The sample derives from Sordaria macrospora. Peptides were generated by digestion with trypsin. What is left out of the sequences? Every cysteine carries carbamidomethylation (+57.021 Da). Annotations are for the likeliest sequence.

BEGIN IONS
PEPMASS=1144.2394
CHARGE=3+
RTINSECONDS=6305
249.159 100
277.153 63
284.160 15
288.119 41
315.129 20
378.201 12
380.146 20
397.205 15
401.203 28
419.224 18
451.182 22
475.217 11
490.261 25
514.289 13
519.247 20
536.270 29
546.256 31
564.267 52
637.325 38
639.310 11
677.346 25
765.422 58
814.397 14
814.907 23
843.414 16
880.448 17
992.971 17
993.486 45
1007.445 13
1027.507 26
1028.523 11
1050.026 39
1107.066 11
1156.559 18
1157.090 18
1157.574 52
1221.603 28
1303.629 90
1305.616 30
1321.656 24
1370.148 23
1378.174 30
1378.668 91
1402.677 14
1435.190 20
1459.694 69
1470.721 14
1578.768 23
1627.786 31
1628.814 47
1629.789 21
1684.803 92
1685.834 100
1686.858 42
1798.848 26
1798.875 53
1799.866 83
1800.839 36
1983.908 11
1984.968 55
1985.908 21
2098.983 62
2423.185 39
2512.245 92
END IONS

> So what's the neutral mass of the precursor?
The calculation (m/z − 1.00728) × 3 returns 3429.696 Da.

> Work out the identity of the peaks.
ion	m/z
y4	419.22
y5 +A	490.26
y6 +F	637.33
y7 +K	765.42
y8 +D	880.45
y9 +F	1027.51
y10 +E	1156.56
y11 +F	1303.63
y12 +V	1402.68
y13 +G	1459.69
y15 +PA	1627.79
y15 2+	814.40
y16 +G	1684.80
y17 +N	1798.88
y18 +W	1984.97
y18 2+	992.97
b2 +LY	277.15
b3 +T	378.20
b5 +DA	564.27
b6 +I	677.35
y22-NH3	2423.19
b4-H2O	475.22
b5-H2O	546.26
a2	249.16
a5	536.27
int(TDA)	288.12
int(NEA)	315.13
int(YTD)	380.15
int(TDAI)	401.20
int(YTDA)	451.18
y17 M+1	1799.87

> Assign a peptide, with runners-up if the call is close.
LYTDAINEAQTILWNGPAGVFEFDKFANGTK
Estimated confidence: 99%